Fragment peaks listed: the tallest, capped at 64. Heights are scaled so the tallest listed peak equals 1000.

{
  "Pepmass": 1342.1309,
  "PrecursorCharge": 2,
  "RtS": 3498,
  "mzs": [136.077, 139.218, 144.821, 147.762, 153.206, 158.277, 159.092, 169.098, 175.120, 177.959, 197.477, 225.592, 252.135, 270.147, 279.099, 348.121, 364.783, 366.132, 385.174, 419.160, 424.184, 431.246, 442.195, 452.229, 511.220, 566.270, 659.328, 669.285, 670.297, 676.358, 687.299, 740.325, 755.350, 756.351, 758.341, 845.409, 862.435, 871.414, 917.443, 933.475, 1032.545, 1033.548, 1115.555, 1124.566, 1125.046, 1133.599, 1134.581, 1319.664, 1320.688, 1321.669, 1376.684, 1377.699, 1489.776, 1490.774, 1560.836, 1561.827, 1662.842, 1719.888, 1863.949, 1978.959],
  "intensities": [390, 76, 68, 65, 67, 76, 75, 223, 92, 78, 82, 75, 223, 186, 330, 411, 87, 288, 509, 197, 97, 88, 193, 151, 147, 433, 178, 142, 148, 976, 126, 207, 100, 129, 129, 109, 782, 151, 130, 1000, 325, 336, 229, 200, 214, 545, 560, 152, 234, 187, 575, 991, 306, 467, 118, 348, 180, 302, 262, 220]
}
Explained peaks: none
Proposed peptide: no peptide assigned

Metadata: Sample organism: Mus musculus. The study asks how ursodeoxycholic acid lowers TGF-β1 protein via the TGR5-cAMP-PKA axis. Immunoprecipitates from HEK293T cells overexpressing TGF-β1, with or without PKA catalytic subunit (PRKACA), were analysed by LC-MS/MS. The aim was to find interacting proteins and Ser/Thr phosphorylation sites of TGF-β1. Recorded for this sample: strain: HEK293T; material: immunoprecipitate from cells. enzyme=trypsin. Mass spectrometer: Orbitrap Fusion Lumos. Fragmentation method: HCD.